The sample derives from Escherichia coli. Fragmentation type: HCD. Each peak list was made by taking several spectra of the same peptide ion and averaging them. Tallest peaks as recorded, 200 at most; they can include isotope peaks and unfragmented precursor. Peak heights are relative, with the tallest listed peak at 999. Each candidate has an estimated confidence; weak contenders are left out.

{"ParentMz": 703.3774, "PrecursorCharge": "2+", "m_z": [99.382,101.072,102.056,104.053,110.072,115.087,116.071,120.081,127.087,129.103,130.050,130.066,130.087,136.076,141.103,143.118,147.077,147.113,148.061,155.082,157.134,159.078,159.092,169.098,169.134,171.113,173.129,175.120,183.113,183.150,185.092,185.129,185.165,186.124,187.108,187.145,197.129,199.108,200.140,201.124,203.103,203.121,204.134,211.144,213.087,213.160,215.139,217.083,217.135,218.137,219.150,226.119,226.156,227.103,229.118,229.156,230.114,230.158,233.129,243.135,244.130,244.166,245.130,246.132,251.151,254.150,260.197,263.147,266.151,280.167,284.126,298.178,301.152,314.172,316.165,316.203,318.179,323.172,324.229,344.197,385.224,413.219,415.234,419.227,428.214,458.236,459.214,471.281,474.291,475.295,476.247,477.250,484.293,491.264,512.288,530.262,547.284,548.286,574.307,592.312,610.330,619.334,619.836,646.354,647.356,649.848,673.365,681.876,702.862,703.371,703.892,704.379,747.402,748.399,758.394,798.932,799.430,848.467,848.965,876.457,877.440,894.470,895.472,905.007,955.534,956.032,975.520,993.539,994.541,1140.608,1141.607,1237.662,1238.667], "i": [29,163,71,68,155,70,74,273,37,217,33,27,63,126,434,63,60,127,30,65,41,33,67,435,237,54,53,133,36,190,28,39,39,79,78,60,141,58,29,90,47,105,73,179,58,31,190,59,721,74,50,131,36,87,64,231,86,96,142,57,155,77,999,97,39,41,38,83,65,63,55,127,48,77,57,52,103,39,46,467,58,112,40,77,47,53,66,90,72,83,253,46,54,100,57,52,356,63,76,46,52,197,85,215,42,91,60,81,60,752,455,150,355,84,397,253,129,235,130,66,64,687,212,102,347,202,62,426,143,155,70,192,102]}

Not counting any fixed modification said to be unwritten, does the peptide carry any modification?
Nope.

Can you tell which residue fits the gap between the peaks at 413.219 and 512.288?
The residue matching the gap of 99.069 is valine (V), residue mass 99.068.

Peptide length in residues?
It contains 14 residues.

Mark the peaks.
703.371 parent++ | 894.470 y9 | 344.197 internal PFV | 169.098 b2 | 141.103 a2 | 993.539 y10 | 547.284 y6 | 747.402 y8 | 120.081 immonium F | 476.247 y5 | 129.103 y1-H2O | 646.354 y7 | 895.472 y9 isotope | 619.334 y12++ | 1237.662 y12 | 1140.608 y11 | 994.541 y10 isotope | 147.113 y1 | 413.219 b4 | 318.179 y3 | 1238.667 y12 isotope | 491.264 internal PFVF | 230.114 internal AGT | 619.836 y12++ isotope | 748.399 y8 isotope | 186.124 y2-H2O | 187.108 y2-NH3 | 419.227 y4 | 204.134 y2 | 1141.607 y11 isotope | 876.457 y9-H2O | 266.151 b3 | 877.440 y9-NH3 | 130.087 y1-NH3 | 548.286 y6 isotope | 975.520 y10-H2O | 385.224 a4 | 316.165 internal APF | 512.288 b5 | 484.293 a5 | 458.236 y5-H2O | 610.330 y12-H2O++ | 530.262 y6-NH3 | 301.152 y3-NH3 | 592.312 internal PFVFT | 477.250 y5 isotope | 647.356 y7 isotope | 415.234 internal APFV

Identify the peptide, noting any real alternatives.
PAPFVFTVAGTNGK, firm, 99%

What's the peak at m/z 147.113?
m/z: 147.113 | Ion: y1 | Description: the last residue (K), charge 1+

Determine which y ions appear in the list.
y1, y2, y3, y4, y5, y6, y7, y8, y9, y10, y11 and y12.

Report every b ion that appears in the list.
b2, b3, b4 and b5.

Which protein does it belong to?
Dihydrofolate synthase/folylpolyglutamate synthase (folC, P08192), residues 47 to 60.